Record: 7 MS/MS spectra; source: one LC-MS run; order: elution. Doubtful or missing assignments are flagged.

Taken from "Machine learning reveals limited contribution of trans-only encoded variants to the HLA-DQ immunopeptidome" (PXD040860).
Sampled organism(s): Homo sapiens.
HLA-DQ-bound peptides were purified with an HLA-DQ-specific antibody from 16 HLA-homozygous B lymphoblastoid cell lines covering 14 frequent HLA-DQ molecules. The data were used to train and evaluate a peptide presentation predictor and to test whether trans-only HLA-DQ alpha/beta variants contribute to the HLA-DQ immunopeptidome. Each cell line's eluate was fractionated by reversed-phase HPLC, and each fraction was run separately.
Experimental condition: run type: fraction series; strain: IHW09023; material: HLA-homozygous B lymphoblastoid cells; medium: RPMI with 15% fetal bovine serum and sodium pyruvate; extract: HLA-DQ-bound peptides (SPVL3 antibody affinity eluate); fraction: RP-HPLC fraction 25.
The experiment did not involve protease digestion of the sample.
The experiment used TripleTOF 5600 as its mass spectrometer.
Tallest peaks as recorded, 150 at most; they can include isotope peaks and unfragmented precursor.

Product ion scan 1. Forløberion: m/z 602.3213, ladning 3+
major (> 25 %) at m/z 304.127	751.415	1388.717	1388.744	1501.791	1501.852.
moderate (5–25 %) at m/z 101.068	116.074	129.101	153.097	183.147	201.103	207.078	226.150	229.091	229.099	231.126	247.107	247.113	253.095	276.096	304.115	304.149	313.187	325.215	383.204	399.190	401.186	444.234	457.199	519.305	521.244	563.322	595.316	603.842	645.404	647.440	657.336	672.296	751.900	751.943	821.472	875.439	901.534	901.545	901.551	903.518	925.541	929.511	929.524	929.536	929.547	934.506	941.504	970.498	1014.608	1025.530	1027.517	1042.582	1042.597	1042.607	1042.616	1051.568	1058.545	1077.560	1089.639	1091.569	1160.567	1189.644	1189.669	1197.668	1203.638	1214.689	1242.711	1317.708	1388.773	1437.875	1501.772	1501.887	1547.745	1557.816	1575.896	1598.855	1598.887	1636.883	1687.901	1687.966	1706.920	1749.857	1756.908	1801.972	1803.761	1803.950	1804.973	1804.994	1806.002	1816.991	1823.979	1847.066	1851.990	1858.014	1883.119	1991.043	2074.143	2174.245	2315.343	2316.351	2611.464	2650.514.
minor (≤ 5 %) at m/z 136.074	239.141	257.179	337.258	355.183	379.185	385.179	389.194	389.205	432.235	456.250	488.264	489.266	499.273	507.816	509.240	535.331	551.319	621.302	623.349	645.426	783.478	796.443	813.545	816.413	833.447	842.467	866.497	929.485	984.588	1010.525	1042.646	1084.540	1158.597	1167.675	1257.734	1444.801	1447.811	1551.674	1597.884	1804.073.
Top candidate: KMRMATPLLM[+15.9949]QALPMG (highly likely)
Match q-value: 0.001; Precursor neutral mass: 1803.942 Da
Fragment ions: 207.078: y2; 304.127: y3; 488.264: y5; 816.413: b7; 929.511: b8; 1042.597: b9; 1189.644: b10; 595.316: b10 2+; 1317.708: b11; 1388.717: b12; 1501.791: b13; 751.415: b13 2+; 1598.855: b14; 456.250: b8-H2O 2+; 1025.530: b9-NH3; 1014.608: a9; 313.187: int QAL; 401.186: int MATP; 101.068: imm Q

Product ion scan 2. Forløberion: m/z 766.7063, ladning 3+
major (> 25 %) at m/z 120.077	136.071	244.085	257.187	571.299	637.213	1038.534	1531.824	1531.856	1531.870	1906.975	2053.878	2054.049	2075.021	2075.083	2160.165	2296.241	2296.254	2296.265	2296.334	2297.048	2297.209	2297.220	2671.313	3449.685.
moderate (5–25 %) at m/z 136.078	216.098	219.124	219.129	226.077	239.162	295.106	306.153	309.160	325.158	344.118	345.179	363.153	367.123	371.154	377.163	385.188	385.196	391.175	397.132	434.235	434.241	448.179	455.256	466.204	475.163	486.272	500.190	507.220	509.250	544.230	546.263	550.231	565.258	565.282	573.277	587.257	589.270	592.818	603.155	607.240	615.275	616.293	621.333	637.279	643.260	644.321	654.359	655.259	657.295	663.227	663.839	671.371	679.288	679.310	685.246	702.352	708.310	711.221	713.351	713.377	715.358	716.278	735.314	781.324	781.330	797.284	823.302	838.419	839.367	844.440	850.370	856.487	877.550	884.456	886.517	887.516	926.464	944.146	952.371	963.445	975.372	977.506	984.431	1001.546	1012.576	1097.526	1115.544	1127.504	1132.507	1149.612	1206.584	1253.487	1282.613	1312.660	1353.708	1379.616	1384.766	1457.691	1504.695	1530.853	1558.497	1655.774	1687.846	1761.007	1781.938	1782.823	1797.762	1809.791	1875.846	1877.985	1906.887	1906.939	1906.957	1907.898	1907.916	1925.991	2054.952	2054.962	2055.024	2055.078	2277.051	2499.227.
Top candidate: NEFGYSNRVVDLMAHMASKE (highly likely)
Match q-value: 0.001; Precursor neutral mass: 2297.097 Da
Fragment ions: 434.235: y4; 565.258: y5; 702.352: y6; 509.250: y9 2+; 1132.507: y10; 616.293: y11 2+; 1687.846: y15; 844.440: y15 2+; 1907.916: y17; 2054.962: y18; 244.085: b2; 391.175: b3; 448.179: b4; 345.179: y3-H2O; 1312.660: y12-H2O; 657.295: y12-NH3 2+; 226.077: b2-H2O; 216.098: a2; 363.153: a3; 136.078: imm Y

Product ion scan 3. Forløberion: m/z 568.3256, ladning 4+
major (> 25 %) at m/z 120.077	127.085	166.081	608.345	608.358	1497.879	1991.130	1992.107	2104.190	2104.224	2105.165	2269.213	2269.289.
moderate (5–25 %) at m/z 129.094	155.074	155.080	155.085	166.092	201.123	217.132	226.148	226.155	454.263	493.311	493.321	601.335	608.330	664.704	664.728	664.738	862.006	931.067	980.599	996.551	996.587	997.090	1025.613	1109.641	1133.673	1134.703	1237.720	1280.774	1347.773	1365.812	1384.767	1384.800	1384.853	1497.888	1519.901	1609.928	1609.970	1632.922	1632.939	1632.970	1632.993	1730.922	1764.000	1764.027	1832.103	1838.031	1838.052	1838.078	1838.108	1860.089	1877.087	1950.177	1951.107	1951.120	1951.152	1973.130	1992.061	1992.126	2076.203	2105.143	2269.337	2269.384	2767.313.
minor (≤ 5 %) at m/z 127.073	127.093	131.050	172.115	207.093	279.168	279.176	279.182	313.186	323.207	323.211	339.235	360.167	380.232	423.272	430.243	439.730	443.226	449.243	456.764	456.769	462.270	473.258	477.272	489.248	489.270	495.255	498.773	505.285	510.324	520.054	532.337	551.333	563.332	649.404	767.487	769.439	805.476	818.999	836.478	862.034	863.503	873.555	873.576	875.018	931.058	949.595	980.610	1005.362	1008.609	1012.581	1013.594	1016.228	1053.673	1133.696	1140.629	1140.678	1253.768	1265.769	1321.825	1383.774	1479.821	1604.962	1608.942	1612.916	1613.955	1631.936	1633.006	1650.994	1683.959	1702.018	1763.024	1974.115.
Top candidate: GPPKLDIRKEEKQIMIDIF (almost certain)
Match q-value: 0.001; Precursor neutral mass: 2269.273 Da
Fragment ions: 166.081: y1; 279.168: y2; 155.080: b2; 380.232: b4; 493.311: b5; 608.345: b6; 1134.703: b10; 1519.901: b13; 1632.939: b14; 1764.000: b15; 1877.087: b16; 1992.107: b17; 996.551: b17 2+; 664.704: b17 3+; 2105.165: b18; 489.270: y4-H2O; 1860.089: b16-NH3; 127.085: a2; 1604.962: a14; 323.207: int PPK; 339.235: int PKL; 454.263: int PKLD

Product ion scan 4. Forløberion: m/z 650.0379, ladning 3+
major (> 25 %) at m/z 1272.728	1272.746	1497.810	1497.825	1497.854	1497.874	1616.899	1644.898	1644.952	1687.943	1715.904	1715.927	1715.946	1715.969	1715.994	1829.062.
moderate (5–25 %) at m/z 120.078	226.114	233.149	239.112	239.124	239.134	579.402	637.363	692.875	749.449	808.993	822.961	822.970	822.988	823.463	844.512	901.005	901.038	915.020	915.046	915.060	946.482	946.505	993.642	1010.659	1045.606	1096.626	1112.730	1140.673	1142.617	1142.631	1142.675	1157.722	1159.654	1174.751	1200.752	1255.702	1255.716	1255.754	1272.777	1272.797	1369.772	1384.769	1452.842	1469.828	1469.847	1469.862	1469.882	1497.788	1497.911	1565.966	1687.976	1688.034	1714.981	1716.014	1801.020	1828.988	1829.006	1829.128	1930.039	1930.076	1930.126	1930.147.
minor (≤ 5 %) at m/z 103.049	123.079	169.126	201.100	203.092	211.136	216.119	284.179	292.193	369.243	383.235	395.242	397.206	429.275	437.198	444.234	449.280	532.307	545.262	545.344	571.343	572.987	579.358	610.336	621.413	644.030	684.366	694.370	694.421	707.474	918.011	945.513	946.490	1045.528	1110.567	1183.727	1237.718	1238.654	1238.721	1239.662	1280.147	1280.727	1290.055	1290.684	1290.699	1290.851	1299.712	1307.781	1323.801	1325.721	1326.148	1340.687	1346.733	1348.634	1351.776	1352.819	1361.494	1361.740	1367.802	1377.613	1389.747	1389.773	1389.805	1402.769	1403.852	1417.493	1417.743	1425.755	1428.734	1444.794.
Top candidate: LPVLRQFRFDPQFALT (almost certain)
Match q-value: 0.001; Precursor neutral mass: 1947.092 Da
Fragment ions: 233.149: y2; 918.011: y15 2+; 579.402: b5; 707.474: b6; 1010.659: b8; 1157.722: b9; 579.358: b9 2+; 1272.728: b10; 1369.772: b11; 1497.825: b12; 749.449: b12 2+; 1644.898: b13; 822.961: b13 2+; 1715.946: b14; 1829.006: b15; 915.020: b15 2+; 292.193: b3-H2O; 993.642: b8-NH3; 1140.673: b9-NH3; 1255.702: b10-NH3; 1351.776: b11-H2O; 1469.847: a12; 1616.899: a13; 1687.943: a14; 1801.020: a15; 644.030: prec-H2O 3+; 444.234: int PQFA; 120.078: imm F; 823.463: b13 2+ iso1

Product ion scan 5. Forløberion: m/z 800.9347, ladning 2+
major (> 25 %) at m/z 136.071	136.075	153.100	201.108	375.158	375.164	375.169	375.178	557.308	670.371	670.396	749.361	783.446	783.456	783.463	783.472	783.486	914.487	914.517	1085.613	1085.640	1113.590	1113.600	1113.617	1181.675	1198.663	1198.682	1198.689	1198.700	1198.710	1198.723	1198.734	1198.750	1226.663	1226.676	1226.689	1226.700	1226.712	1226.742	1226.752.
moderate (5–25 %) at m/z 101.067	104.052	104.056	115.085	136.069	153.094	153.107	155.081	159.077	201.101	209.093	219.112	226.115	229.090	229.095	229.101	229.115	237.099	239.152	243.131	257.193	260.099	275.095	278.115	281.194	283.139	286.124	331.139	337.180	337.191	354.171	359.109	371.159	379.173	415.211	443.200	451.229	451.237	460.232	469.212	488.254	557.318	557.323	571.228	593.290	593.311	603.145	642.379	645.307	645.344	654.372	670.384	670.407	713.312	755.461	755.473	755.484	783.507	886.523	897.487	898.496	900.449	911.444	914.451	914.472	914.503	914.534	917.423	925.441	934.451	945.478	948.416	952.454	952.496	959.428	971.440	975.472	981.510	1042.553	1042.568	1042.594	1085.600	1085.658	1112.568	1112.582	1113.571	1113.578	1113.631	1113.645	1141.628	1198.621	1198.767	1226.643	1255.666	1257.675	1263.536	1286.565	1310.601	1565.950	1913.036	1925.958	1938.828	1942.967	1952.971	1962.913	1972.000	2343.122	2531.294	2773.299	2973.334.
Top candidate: RMATPLLMQALPMGA (almost certain)
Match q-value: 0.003; Precursor neutral mass: 1599.855 Da
Fragment ions: 278.115: y3; 375.169: y4; 488.254: y5; 460.232: b4; 670.371: b6; 783.456: b7; 914.487: b8; 1042.553: b9; 1113.590: b10; 1226.676: b11; 914.451: y9-NH3; 642.379: a6; 755.461: a7; 1085.600: a10; 1198.682: a11; 104.052: imm M

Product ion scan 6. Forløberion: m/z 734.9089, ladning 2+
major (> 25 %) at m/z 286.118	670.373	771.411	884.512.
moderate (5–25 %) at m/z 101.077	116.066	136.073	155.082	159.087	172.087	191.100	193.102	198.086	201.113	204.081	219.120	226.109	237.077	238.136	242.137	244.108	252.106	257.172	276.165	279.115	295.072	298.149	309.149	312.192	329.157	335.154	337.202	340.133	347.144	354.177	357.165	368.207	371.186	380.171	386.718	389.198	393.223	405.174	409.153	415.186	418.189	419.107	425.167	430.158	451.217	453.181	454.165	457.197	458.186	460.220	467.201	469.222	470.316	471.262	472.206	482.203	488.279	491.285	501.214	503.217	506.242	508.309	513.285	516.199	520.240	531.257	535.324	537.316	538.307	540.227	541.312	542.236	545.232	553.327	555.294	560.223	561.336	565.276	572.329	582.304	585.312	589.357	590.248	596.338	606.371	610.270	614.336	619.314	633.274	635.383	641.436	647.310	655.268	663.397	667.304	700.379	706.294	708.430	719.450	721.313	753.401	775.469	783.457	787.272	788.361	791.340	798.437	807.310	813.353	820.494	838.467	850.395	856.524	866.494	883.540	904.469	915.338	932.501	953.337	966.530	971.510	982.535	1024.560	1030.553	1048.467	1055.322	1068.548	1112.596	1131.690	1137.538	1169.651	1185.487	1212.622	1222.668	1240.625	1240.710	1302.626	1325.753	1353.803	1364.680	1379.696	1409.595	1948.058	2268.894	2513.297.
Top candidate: TPLLM[+15.9949]QALPMGALP (almost certain)
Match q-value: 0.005; Precursor neutral mass: 1467.803 Da
Fragment ions: 116.066: y1; 585.312: y6; 312.192: b3; 572.329: b5; 700.379: b6; 771.411: b7; 884.512: b8; 1112.596: b10; 1169.651: b11; 1240.625: b12; 753.401: b7-H2O; 820.494: b8-CH4SO; 866.494: b8-H2O; 1222.668: b12-H2O; 347.144: int M[+15.9949]QA; 357.165: int PMGA; 460.220: int LM[+15.9949]QA; 471.262: int PLLM[+15.9949]; 670.373: int PLLM[+15.9949]QA

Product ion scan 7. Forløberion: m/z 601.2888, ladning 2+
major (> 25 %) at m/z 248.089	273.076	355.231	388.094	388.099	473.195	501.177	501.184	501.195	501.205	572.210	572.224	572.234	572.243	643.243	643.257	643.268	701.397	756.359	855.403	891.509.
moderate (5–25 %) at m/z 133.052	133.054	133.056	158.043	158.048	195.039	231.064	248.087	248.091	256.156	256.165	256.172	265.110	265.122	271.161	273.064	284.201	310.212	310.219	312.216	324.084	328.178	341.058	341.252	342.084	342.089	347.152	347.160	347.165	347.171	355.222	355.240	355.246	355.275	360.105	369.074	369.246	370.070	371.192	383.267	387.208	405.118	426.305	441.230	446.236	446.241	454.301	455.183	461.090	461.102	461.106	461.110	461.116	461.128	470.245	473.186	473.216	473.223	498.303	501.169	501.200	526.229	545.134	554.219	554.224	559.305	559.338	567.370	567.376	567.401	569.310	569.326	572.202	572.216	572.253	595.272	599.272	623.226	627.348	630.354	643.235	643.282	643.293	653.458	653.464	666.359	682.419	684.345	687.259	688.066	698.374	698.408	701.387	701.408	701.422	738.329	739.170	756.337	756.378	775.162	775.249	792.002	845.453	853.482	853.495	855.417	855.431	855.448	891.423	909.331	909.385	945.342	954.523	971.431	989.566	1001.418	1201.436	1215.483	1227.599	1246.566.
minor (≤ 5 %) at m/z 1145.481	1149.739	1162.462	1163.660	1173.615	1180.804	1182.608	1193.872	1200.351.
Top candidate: unidentified
Precursor neutral mass: 1200.563 Da